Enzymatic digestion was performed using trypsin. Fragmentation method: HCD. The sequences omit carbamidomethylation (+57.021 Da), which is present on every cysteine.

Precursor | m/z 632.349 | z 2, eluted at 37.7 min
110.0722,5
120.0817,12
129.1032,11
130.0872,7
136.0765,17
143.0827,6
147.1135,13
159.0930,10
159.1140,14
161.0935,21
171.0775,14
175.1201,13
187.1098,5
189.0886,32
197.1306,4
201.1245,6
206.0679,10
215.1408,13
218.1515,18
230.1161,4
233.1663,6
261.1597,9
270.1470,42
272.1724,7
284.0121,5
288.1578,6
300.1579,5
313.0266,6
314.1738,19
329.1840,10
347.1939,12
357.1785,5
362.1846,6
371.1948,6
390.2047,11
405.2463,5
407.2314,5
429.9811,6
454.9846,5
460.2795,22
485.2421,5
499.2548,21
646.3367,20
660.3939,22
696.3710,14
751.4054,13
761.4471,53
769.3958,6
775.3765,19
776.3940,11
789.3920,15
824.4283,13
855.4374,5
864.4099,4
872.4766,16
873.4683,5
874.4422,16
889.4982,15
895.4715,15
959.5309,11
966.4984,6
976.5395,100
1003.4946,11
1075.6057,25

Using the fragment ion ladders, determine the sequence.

Neutral precursor mass: 1262.683 Da, from m/z 632.349 at charge 2+.

y series | from C-terminus | start H2O + H+ (19.018):
y1 147.1135: +128.0957 = K
y2 218.1515: +71.0380 = A
y3 347.1939: +129.0424 = E
y4 460.2795: +113.0856 = L/I
y6 660.3939: +200.1144 = possibly L/I + S, or T + V (order not shown)
y7 761.4471: +101.0532 = T
y8 889.4982: +128.0511 = Q
y9 976.5395: +87.0413 = S
y10 1075.6057: +99.0662 = V
From the last y ion up to MH+: 188.09 = possibly S + T (order not shown)

b ions, from the N-terminus, starting at a proton (1.007):
b2 189.0886: +188.0813 = possibly G + M, or S + T (order not shown)
b3 288.1578: +99.0692 = V

What the steps support is <188.0813>VSQT<200.1144>LEAK; they leave the rest open. L = Leu or Ile.

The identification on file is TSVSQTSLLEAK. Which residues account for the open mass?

TS accounts for the 188.0813 gap (calc. 188.080).
SL accounts for the 200.1144 gap (calc. 200.116).
The whole peptide comes to 1262.672 Da, against 1262.683 measured.

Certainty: 0.99
What each peak is: 147.11 (y1), 218.15 (y2), 347.19 (y3), 460.28 (y4), 660.39 (y6), 761.45 (y7), 889.50 (y8), 976.54 (y9), 1075.61 (y10), 189.09 (b2), 288.16 (b3), 129.10 (y1-18), 130.09 (y1-17), 201.12 (y2-17), 329.18 (y3-18), 872.48 (y8-17), 171.08 (b2-18), 270.15 (b3-18), 357.18 (b4-18), 485.24 (b5-18), 161.09 (a2), 159.11 (internal SV-28), 187.11 (internal SV), 230.12 (internal QT), 314.17 (internal LEA)